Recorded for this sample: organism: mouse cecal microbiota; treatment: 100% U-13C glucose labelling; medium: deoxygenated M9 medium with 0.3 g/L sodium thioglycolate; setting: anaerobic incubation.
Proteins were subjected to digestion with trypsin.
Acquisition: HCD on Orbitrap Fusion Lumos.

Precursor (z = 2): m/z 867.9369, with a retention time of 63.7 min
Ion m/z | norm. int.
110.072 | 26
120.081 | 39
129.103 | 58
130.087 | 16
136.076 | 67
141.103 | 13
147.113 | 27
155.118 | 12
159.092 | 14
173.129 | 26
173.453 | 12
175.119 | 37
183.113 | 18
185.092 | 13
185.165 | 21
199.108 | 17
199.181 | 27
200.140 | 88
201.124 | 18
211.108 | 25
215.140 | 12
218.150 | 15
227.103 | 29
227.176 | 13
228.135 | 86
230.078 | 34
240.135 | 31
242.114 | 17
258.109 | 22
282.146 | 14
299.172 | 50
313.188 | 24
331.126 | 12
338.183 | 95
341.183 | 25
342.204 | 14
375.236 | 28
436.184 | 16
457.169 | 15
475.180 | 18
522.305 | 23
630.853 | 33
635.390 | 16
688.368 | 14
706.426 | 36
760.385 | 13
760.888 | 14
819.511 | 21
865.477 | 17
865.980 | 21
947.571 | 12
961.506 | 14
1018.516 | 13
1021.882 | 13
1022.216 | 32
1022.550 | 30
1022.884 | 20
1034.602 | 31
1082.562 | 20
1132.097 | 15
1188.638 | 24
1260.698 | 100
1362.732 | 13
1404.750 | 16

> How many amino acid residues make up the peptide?
Number of residues: 16.

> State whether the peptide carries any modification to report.
None.

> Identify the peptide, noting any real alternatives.
* NDTGSPESQIALFSIR, very strong

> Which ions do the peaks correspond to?
immonium F at 120.08; y1 at 175.12; b2 at 230.08; int GSP at 242.11; int QIA at 313.19; b3 at 331.13; y3 at 375.24; b5-H2O at 457.17; b5 at 475.18; y4 at 522.31; y11^2+ at 630.85; y5 at 635.39; y6 at 706.43; y7 at 819.51; y8 at 947.57; y9 at 1034.60; y11 at 1260.70; y13 at 1404.75

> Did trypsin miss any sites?
No site was missed.

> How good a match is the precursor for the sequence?
The error is +0.5 ppm, given a calculated m/z of 867.9365.